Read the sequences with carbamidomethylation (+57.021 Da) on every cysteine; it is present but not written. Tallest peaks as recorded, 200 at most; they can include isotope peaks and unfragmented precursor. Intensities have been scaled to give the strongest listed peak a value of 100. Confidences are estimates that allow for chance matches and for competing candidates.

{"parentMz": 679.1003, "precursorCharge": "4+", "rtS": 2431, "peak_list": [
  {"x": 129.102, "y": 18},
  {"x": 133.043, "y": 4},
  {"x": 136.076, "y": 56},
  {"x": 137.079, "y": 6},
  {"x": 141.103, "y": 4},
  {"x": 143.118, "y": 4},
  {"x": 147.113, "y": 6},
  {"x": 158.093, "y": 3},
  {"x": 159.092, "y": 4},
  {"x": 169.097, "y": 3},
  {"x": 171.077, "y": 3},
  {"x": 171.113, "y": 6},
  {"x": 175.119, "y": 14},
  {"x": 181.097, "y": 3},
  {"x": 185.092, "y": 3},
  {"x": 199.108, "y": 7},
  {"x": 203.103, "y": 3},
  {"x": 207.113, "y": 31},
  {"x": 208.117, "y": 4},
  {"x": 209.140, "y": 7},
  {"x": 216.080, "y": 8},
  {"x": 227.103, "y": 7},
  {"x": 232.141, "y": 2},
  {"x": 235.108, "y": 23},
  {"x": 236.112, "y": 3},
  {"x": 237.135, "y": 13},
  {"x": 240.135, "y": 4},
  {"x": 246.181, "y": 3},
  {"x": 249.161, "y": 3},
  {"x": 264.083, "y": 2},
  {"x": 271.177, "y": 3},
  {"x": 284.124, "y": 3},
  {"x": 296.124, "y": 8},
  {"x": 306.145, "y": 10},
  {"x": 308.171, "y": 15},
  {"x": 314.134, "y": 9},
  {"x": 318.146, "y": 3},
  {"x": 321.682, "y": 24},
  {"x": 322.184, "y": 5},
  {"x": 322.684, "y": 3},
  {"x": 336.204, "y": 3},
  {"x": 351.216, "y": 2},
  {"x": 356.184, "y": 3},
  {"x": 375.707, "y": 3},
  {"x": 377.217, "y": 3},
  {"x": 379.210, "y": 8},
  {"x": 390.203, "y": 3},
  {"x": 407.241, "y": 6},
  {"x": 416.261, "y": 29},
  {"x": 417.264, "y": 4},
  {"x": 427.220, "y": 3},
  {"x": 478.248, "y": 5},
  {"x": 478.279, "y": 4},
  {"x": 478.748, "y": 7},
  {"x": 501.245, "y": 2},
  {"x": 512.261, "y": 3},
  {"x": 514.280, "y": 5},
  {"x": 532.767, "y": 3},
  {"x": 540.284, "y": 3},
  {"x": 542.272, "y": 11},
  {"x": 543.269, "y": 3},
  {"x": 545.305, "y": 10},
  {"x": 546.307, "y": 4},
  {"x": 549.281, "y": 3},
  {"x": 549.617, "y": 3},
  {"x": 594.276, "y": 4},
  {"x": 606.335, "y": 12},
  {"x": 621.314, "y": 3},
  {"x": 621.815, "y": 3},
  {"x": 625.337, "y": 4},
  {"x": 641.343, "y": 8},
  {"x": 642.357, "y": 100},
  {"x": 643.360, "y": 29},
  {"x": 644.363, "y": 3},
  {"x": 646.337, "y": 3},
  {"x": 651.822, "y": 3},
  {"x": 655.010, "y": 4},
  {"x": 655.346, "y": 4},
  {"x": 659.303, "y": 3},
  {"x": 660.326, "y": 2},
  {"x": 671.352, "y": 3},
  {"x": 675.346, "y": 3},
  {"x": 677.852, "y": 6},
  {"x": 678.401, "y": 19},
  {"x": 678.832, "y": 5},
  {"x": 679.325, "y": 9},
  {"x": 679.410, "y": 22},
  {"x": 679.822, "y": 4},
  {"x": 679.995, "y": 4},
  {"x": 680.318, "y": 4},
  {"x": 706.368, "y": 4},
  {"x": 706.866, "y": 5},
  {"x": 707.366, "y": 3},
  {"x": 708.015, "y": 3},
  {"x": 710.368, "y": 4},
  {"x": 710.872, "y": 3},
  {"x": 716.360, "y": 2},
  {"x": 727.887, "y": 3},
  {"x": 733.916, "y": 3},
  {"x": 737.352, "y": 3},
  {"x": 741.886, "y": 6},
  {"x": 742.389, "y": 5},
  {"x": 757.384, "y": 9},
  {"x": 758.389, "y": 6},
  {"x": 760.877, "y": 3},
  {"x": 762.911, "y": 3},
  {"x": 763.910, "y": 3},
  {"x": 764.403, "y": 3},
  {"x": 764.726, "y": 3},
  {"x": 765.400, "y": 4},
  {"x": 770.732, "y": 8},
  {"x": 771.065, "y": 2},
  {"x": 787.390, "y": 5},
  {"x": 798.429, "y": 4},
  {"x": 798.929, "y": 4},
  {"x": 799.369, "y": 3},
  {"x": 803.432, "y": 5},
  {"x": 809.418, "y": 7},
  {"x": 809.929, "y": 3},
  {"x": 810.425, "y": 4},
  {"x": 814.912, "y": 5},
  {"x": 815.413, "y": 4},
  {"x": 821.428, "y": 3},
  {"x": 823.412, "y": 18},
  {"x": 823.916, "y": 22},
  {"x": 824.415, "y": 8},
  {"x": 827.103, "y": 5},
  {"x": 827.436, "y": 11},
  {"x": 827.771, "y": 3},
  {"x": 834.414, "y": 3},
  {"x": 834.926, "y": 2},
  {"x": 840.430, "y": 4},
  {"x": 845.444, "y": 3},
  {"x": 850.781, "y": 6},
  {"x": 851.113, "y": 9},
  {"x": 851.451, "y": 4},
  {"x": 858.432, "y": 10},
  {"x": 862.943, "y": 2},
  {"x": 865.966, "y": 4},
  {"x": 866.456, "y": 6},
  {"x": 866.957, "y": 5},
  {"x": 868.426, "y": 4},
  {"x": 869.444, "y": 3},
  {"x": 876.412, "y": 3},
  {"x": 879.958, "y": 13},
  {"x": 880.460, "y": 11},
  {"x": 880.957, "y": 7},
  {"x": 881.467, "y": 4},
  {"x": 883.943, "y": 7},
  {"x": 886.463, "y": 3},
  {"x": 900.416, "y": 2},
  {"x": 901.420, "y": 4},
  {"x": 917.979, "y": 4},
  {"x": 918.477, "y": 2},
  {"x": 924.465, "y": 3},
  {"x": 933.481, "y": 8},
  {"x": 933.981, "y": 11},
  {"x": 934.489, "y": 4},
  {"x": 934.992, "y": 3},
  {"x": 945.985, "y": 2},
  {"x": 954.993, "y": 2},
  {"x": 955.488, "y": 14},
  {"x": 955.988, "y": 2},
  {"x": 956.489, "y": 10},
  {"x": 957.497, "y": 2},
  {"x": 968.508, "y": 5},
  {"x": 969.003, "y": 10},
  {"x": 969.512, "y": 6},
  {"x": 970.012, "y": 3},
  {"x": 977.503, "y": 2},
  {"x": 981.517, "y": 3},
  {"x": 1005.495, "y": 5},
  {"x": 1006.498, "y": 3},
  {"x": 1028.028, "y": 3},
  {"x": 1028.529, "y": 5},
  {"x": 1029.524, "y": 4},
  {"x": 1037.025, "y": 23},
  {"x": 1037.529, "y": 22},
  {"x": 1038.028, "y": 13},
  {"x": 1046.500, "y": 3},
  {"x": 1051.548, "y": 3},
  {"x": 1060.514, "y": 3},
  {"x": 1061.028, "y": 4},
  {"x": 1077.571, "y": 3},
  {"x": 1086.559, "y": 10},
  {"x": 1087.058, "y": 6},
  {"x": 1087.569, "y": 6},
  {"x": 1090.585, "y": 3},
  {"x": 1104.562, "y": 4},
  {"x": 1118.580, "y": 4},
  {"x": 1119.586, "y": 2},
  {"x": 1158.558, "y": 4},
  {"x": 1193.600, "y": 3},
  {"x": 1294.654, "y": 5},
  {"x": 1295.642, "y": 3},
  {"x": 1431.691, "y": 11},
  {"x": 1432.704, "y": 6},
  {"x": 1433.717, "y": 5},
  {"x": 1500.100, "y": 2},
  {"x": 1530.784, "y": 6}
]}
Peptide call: YAAVHVHTNAARQPELPTDPEGALR
P(correct): 0.99
Modified residues: none
Elemental formula: C118H185N37O37
Theoretical neutral mass: 2712.3732 Da
Explained intensity: 63%
Source protein: Protein phosphatase 1F (PPM1F, P49593)
Position in protein: 208-232
Protein's organism: Homo sapiens
Residues the ladder does not order: V4-H5, N9-A10, A11-R12, P14-E15, G22-L24
Fragment matches: immonium Y (136.076), immonium Y isotope (137.079), internal AV-28 (143.118), y1-17 (158.093), internal AV (171.113), y1 (175.119), internal PT-18 (181.097), internal PT (199.108), a2 (207.113), a2 isotope (208.117), internal VH-28 (209.140), internal PE (227.103), b2 (235.108), b2 isotope (236.112), internal VH (237.135), y2-17 (271.177), internal PEG (284.124), internal PTD-18 (296.124), b3 (306.145), internal AVH (308.171), internal PTD (314.134), y6^2 (321.682), y6^2 isotope (322.184), y6^2 2nd isotope (322.684), internal VHV (336.204), internal AAVH (379.210), internal AVHV (407.241), y4 (416.261), y4 isotope (417.264), internal LPTD (427.220), y9^2 (478.248), a5 (514.280), b10^2 (532.767), b5 (542.272), y5 (545.305), y5 isotope (546.307), b15^3 (549.281), b15^3 isotope (549.617), y6-17 (625.337), b6 (641.343), y6 (642.357), y6 isotope (643.360), y6 2nd isotope (644.363), b12^2 (646.337), b13^2 (710.368), b13^2 isotope (710.872), y7 (757.384), y7 isotope (758.389), y22^3 (803.432), b15-17^2 (814.912), b15-17^2 isotope (815.413), b15^2 (823.412), b15^2 isotope (823.916), b15^2 2nd isotope (824.415), y23^3 (827.103), y23^3 isotope (827.436), y23^3 2nd isotope (827.771), y8-18 (840.430), y24^3 (850.781), y24^3 isotope (851.113), y24^3 2nd isotope (851.451), y8 (858.432), b16^2 (879.958), b16^2 isotope (880.460), b16^2 2nd isotope (880.957), y17^2 (917.979), y17^2 isotope (918.477), y9 (955.488), y9 isotope (956.489), y9 2nd isotope (957.497), y18^2 (968.508), y18^2 isotope (969.003), y18^2 2nd isotope (969.512), y18^2 3rd isotope (970.012), y19-18^2 (1028.028), y19-17^2 (1028.529), y19^2 (1037.025), y19^2 isotope (1037.529), y19^2 2nd isotope (1038.028), b10-18 (1046.500), y10-17 (1051.548), y20-18^2 (1077.571), y20^2 (1086.559), y20^2 isotope (1087.058), y20^2 2nd isotope (1087.569), y12 (1294.654)

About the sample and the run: The sample originates from Homo sapiens. Recorded for this sample: clinical group: histologically normal; time: fetal; material: ovary; extract: basic reversed-phase peptide fractionation; method: basic reversed-phase fractionation, LTQ Orbitrap Elite; fraction: 07. The proteins were cleaved with trypsin. Method used for fragmentation: HCD.